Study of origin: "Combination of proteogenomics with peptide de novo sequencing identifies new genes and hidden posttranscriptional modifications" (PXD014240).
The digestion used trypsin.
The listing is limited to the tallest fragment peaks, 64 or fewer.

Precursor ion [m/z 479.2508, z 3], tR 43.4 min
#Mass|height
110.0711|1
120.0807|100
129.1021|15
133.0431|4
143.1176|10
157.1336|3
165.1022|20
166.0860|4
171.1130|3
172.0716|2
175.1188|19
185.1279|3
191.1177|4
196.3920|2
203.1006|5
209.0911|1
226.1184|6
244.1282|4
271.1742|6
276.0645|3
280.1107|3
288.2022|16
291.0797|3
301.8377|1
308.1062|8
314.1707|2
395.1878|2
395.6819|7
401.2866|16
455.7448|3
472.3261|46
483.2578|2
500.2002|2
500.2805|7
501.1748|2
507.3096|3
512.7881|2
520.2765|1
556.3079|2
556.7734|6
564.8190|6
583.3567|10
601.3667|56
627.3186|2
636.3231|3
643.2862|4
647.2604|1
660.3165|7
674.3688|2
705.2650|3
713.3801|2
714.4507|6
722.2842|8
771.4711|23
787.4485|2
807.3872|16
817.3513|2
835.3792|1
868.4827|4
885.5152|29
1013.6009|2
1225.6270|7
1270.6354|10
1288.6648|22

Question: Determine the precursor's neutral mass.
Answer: Computed: 1434.731 Da. Method: (m/z − 1.00728) × 3.

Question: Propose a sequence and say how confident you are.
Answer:
1. FC[Carbamidomethyl]DKNGLEAIIR	very strong

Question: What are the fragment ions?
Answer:
120.0807 → imm(F)
133.0431 → imm(C(cam))
143.1176 → GL-CO internal
157.1336 → AI-CO internal
171.1130 → GL internal
172.0716 → NG internal
175.1188 → y1
185.1279 → AI internal
244.1282 → DK internal
271.1742 → y2-NH3
276.0645 → C[Carbamidomethyl]D internal
280.1107 → a2
288.2022 → y2
308.1062 → b2
314.1707 → LEA internal
401.2866 → y3
472.3261 → y4
507.3096 → y9^2
556.3079 → y10-NH3^2
564.8190 → y10^2
583.3567 → y5-H2O
601.3667 → y5
636.3231 → y11-NH3^2
647.2604 → b5-H2O
705.2650 → b6-NH3
714.4507 → y6
722.2842 → b6
771.4711 → y7
835.3792 → b7
868.4827 → y8-NH3
885.5152 → y8
1013.6009 → y9
1288.6648 → y11